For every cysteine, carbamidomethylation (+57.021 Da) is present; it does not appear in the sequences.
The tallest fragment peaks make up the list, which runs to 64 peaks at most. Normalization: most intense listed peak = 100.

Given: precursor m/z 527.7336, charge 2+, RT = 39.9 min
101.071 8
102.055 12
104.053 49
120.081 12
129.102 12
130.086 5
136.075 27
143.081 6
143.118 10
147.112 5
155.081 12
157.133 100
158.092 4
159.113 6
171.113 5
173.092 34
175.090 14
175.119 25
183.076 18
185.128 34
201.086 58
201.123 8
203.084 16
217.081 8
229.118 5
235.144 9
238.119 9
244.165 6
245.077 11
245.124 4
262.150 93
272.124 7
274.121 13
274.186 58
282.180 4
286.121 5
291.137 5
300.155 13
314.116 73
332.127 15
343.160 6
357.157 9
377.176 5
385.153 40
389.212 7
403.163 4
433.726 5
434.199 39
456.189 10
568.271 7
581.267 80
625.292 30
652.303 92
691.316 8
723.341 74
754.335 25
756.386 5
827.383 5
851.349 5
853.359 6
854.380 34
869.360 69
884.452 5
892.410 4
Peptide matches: {"EAMAAFGDSR": "firm, 99%"}
Cleavages seen: 8 of 9
Protein match: Methylcrotonoyl-CoA carboxylase subunit alpha, mitochondrial (AXG93_3437s1140, A0A176W0T2)
Taxon: Marchantia polymorpha
Order not fixed by the main ion series: E1-A2
Explained peaks: 262.150 is y2; 652.303 is y6; 581.267 is y5; 723.341 is y7; 314.116 is b3-H2O; 201.086 is b2; 104.053 is immonium M; 385.153 is b4-H2O; 434.199 is y4; 173.092 is a2; 854.380 is y8; 175.119 is y1; 183.076 is b2-H2O; 203.084 is int AM; 332.127 is b3; 175.090 is int AM-CO; 274.121 is int AMA; 102.055 is a1; 120.081 is immonium F; 456.189 is b5-H2O; 143.081 is int AA; 377.176 is y3; 291.137 is y5^2+; 245.124 is y2-NH3; 403.163 is b4; 158.092 is y1-NH3

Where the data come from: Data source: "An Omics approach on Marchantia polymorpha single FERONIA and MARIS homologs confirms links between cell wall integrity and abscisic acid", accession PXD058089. The biological material was derived from Marchantia polymorpha. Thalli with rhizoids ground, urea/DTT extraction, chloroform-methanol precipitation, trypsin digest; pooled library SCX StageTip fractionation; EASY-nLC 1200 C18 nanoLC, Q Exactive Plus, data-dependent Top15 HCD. Recorded for this sample: run type: fraction series; material: thallus with rhizoids; pooled conditions: Tak-1, Tak-2, Mpfer-1, Mpmri-1; extract: strong cation exchange fractionation; fraction: SCX fraction 5. Protease used: trypsin. Precursors were fragmented using HCD; instrument: Q Exactive Plus.